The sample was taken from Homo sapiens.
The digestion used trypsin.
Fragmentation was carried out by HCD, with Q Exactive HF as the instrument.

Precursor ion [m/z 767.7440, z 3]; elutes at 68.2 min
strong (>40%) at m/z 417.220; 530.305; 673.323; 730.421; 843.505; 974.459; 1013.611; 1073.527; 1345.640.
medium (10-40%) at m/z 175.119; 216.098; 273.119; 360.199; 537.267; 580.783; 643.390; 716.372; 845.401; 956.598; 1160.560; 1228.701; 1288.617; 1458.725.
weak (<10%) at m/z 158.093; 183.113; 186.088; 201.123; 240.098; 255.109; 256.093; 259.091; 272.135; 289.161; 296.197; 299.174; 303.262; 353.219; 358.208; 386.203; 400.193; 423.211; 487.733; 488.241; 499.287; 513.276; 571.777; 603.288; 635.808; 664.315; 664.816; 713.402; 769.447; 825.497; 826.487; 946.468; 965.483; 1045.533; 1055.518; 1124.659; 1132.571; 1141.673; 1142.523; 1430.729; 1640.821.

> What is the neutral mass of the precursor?
That works out to 2300.210 Da: (m/z − 1.00728) × 3.

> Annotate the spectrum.
y7 730.42 | y4 417.22 | b8 974.46 | b12^2 673.32 | y8 843.51 | b9 1073.53 | y5 530.31 | y10 1013.61 | b12 1345.64 | y6 643.39 | b10 1160.56 | b6 716.37 | internal SQG 273.12 | b13 1458.73 | y9 956.60 | internal SQ 216.10 | y3 360.20 | y12 1228.70 | b11 1288.62 | y1 175.12 | b9^2 537.27 | b10^2 580.78 | y2 289.16 | y11 1141.67 | a9 1045.53 | b12-NH3^2 664.82 | b8^2 487.73 | b10-H2O^2 571.78 | y2-NH3 272.14 | internal LS 201.12 | internal QG 186.09 | b12-H2O^2 664.32 | y4-NH3 400.19 | b5 603.29 | a8 946.47 | b15-H2O 1640.82 | b9-H2O 1055.52 | a13 1430.73 | internal SQGL 386.20 | internal EE 259.09 | b7^2 423.21 | y1-NH3 158.09 | internal SQG-H2O 255.11 | a10 1132.57 | internal QGL 299.17 | b11-H2O^2 635.81 | y5-NH3 513.28 | y8-H2O 825.50 | internal LS-H2O 183.11

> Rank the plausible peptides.
[Acetyl]-AAFRDIEEVSQGLLSLLGANR (high)

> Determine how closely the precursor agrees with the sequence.
Calculated m/z 767.7448 implies an error of -1.0 ppm.

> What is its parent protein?
Kinetochore protein Spc24 (SPC24, Q8NBT2), residues 2 to 22.